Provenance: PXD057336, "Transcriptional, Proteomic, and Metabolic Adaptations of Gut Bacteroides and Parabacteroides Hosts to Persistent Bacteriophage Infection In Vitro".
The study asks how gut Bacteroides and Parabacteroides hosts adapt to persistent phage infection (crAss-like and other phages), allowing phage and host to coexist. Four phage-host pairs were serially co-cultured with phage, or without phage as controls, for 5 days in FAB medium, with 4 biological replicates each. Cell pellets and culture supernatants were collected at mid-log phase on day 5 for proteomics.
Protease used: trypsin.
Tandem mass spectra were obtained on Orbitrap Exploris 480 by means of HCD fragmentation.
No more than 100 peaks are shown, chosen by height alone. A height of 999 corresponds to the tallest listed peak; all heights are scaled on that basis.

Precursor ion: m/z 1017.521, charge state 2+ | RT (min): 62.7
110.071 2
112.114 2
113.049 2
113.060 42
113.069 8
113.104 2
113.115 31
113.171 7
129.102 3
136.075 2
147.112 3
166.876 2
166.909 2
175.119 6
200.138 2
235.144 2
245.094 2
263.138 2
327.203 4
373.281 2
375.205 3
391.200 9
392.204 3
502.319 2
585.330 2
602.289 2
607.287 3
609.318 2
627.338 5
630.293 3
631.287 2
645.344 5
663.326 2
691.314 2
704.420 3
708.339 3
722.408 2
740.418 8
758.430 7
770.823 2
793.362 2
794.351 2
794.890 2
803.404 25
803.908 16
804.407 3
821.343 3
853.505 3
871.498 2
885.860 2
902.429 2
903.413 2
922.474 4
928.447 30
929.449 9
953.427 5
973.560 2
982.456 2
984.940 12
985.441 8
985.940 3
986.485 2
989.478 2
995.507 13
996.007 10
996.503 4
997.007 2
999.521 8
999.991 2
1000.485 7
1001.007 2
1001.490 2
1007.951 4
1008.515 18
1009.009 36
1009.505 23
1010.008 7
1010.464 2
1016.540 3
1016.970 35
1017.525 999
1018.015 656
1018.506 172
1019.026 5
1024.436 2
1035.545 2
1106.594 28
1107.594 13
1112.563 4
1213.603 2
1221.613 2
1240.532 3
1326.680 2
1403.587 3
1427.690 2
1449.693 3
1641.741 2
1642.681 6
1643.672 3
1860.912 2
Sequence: LTVDRNNDAITLTGNNFR (very high, 99%)
Mods: none
Molecular formula: C85H140N28O30
Theoretical neutral mass: 2033.0290 Da
Observed mass: 2033.027 Da
Peak identities: 175.119 [y1+]; 585.330 [b5+]; 607.287 [y5+]; 691.314 [y6-NH3+]; 708.339 [y6+]; 794.890 [y14-NH3++]; 803.404 [y14++]; 803.908 [y14++ iso1]; 804.407 [y14++ iso2]; 922.474 [y8+]; 928.447 [b8+]; 929.449 [b8+ iso1]; 982.456 [b9-NH3+]; 1008.515 [prec-H2O++]; 1009.009 [prec-NH3++]; 1009.505 [prec-NH3++ iso1]; 1010.008 [prec-NH3++ iso2]; 1035.545 [y9+]; 1106.594 [y10+]; 1107.594 [y10+ iso1]; 1112.563 [b10+]; 1213.603 [b11+]; 1221.613 [y11+]; 1326.680 [b12+]; 1449.693 [y13+]